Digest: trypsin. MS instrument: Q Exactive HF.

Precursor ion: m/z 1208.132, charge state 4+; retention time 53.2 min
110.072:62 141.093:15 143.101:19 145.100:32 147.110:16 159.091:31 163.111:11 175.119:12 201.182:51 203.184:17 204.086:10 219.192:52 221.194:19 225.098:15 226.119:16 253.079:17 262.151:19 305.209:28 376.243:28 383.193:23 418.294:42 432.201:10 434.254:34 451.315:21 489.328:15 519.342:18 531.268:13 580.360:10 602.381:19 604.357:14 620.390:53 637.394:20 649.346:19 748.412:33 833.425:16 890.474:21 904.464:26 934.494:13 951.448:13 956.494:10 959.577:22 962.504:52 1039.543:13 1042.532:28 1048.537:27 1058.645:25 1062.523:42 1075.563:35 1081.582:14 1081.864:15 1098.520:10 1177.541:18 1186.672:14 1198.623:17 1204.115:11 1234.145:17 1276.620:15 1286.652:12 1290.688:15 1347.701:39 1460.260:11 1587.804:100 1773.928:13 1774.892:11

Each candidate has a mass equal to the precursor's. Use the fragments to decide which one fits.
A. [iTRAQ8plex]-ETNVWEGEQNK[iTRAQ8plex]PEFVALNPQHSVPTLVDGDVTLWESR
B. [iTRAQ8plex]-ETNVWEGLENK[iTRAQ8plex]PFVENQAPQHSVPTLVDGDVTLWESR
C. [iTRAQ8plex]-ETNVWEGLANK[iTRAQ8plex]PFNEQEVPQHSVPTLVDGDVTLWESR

Option: A; peptide: [iTRAQ8plex]-ETNVWEGEQNK[iTRAQ8plex]PEFVALNPQHSVPTLVDGDVTLWESR.

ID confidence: strong, 90%
Peak identities: 175.119: y1 | 262.151: y2 | 890.474: y7 | 1062.523: y9 | 1177.541: y10 | 1276.620: y11 | 1587.804: y14 | 434.254: b1 | 649.346: b3 | 748.412: b4 | 934.494: b5 | 962.504: b11++ | 1075.563: b13++ | 1198.623: b15++ | 1234.145: b16++ | 1290.688: b17++ | 1347.701: b18++ | 1460.260: b20++ | 1048.537: b22+++ | 225.098: int HS | 226.119: int PQ | 110.072: Imm-H | 159.091: Imm-W